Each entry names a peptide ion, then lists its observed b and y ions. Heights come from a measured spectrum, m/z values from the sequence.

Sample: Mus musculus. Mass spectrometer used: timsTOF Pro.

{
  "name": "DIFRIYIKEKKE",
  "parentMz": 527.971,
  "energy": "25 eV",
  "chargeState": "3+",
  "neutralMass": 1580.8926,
  "moz": [331.198,376.187,387.740,404.250,404.721,532.288,533.293,589.832,603.864,645.372,653.880,661.388,677.398,717.927,733.940,774.472,808.435,921.519,937.535,1049.614,1050.619],
  "intensity": [258,144,248,202,261,405,356,101,251,323,366,444,999,372,180,219,382,170,193,131,166],
  "ann": ["y5++","b3+","y6++","y3+","b6++","b4+","y4+","b9++","y9++","b5+","b10++","y5+","y10++","b11++","y11++","y6+","b6+","b7+","y7+","b8+","y8+"]
}

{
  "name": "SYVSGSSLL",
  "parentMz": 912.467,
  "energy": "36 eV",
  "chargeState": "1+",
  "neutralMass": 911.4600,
  "moz": [332.218,437.203,476.271,494.225,563.304,581.257,662.372,668.289,781.373],
  "intensity": [500,564,333,83,999,925,435,611,611],
  "ann": ["y3+","b4+","y5+","b5+","y6+","b6+","y7+","b7+","b8+"]
}

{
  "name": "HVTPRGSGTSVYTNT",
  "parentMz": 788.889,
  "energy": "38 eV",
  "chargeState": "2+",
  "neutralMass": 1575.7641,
  "moz": [335.156,338.182,498.219,591.336,735.390,980.491,1079.559],
  "intensity": [637,379,999,306,354,411,185],
  "ann": ["y3+","b3+","y4+","b5+","b7+","b10+","b11+"]
}

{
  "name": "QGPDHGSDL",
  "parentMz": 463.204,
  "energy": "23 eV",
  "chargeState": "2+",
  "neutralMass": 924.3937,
  "moz": [334.161,398.167,528.241,535.226,592.247,643.268,679.279,740.321,794.306,797.342],
  "intensity": [662,999,866,367,775,642,398,826,214,560],
  "ann": ["y3+","b4+","y5+","b5+","b6+","y6+","b7+","y7+","b8+","y8+"]
}

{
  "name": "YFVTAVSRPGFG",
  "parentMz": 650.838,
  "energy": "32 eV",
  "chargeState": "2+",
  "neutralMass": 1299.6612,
  "moz": [311.139,377.182,410.207,511.255,533.283,582.292,620.315,681.361,719.383,790.421,891.468,924.494,990.537],
  "intensity": [525,999,453,568,302,331,316,460,554,805,805,273,604],
  "ann": ["b2+","y4+","b3+","b4+","y5+","b5+","y6+","b6+","y7+","y8+","y9+","b8+","y10+"]
}

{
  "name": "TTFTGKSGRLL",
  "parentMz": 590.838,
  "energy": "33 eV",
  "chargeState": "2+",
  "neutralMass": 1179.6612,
  "moz": [350.171,451.219,458.309,508.240,545.341,636.335,673.436,723.367,730.457,831.505,936.490,978.573],
  "intensity": [597,275,349,476,892,496,496,590,999,905,329,456],
  "ann": ["b3+","b4+","y4+","b5+","y5+","b6+","y6+","b7+","y7+","y8+","b9+","y9+"]
}

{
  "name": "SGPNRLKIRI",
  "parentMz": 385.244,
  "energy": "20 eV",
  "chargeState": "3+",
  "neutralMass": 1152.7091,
  "moz": [401.287,456.809,505.335,512.258,529.382,533.846,625.342,642.466],
  "intensity": [335,332,999,92,155,809,152,161],
  "ann": ["y3+","y7++","y8++","b5+","y4+","y9++","b6+","y5+"]
}

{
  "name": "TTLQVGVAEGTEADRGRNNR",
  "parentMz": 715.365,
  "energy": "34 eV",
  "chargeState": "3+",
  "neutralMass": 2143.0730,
  "moz": [316.187,386.718,444.231,444.245,543.314,600.335,616.327,623.306,687.827,723.346,764.884,770.441,772.428,772.880,793.394,801.391,850.925,899.483,914.954,928.466,971.496],
  "intensity": [470,748,148,206,335,309,264,445,245,348,419,251,142,393,612,967,999,251,561,400,406],
  "ann": ["b3+","y6++","y7++","b4+","b5+","b6+","y5+","y11++","y12++","y13++","b15++","b8+","y6+","y14++","b16++","y15++","y16++","b9+","y17++","b18++","y18++"]
}

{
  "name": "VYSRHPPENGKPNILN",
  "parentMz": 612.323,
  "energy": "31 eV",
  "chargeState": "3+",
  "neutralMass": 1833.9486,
  "moz": [322.169,473.272,506.272,540.765,548.293,570.325,596.820,633.323,643.331,681.849,738.871,740.384,743.400,755.441,786.916,795.413,851.955,868.447,869.484,966.479,998.527,1095.579],
  "intensity": [431,392,382,328,260,274,641,367,999,358,309,279,215,181,553,362,289,367,201,44,245,313],
  "ann": ["b5++","y4+","b4+","b9++","y10++","y5+","y11++","b11++","b5+","b12++","b13++","b6+","y13++","y7+","y14++","b14++","b15++","y15++","y8+","b8+","y9+","y10+"]
}

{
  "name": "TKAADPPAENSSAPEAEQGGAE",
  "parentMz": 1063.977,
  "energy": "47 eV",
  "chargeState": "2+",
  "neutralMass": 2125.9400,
  "moz": [333.140,372.224,461.199,487.251,584.304,590.242,661.279,681.357,752.394,881.436,887.374,958.411,995.479,1045.443,1082.511],
  "intensity": [240,95,344,999,475,276,344,434,181,258,430,267,249,221,172],
  "ann": ["y4+","b4+","y5+","b5+","b6+","y6+","y7+","b7+","b8+","b9+","y9+","y10+","b10+","y11+","b11+"]
}